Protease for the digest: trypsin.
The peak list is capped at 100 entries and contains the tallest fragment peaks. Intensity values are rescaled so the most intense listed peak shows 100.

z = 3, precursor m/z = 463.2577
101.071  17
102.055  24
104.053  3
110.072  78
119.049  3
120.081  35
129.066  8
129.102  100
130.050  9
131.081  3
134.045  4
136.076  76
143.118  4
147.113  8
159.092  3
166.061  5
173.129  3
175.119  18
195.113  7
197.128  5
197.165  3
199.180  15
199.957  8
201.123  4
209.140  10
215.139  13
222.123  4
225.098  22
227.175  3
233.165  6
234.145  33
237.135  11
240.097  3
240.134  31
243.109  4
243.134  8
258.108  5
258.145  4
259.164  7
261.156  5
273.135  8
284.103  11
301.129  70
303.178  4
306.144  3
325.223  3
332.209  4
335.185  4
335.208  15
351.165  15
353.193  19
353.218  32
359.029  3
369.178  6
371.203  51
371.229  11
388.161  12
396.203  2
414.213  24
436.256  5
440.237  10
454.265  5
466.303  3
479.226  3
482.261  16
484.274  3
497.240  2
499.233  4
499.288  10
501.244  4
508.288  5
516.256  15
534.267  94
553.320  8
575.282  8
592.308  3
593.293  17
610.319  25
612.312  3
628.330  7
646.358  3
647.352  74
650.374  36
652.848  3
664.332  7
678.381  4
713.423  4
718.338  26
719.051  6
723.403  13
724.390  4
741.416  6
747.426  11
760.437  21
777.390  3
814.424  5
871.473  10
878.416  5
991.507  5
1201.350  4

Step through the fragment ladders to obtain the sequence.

For the precursor at m/z 463.2577 in charge state 3+, the neutral mass is 1386.751 Da.

y ladder, read from the C-terminal end, beginning with water plus a proton (19.018):
y1 147.113: +128.095 = K
y2 234.145: +87.032 = S
y3 371.203: +137.058 = H
y4 534.267: +163.064 = Y
y5 647.352: +113.085 = L/I
y6 760.437: +113.085 = L/I
MH+ exceeds the last y ion by 627.32, corresponding to unidentified residues

b ladder, read from the N-terminal end, beginning with a proton (1.007):
b2 258.145: +257.138 = a gap that fits E + K, or R + T (order open)
b3 371.229: +113.084 = L/I
b5 628.330: +257.101 = a gap that fits A + W, or C(+57.02) + P, or E + Q (order open)
b6 741.416: +113.086 = L/I

Together the steps give [257.138 Da]L[257.101 Da]LLYHSK, with each open stretch written as its mass. L = Leu or Ile.

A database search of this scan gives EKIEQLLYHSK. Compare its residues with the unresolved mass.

257.138 Da is EK, whose residues add up to 257.138.
257.101 Da is EQ, whose residues add up to 257.101.
The whole peptide comes to 1386.751 Da, against 1386.751 measured.

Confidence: firm
Marked peaks: imm Q at 101.07 | a1 at 102.06 | imm H at 110.07 | y1-H2O at 129.10 | imm Y at 136.08 | y1 at 147.11 | internal-LL-CO at 199.18 | internal-IE-CO at 215.14 | internal-HS at 225.10 | internal-LL at 227.18 | y2 at 234.15 | internal-EQ-H2O at 240.10 | b2-H2O at 240.13 | internal-IE at 243.13 | internal-EQ at 258.11 | b2 at 258.15 | internal-YH-CO at 273.14 | internal-YH at 301.13 | y3-H2O at 353.19 | b3-H2O at 353.22 | y3 at 371.20 | b3 at 371.23 | internal-YHS at 388.16 | internal-LYH at 414.21 | b4-H2O at 482.26 | internal-IEQL at 484.27 | internal-KIEQ at 499.29 | internal-LYHS at 501.24 | y4-H2O at 516.26 | y4 at 534.27 | b5-H2O at 610.32 | b5 at 628.33 | y5 at 647.35 | a6 at 713.42 | b6-H2O at 723.40 | b6-NH3 at 724.39 | b6 at 741.42 | y6 at 760.44 | y7-NH3 at 871.47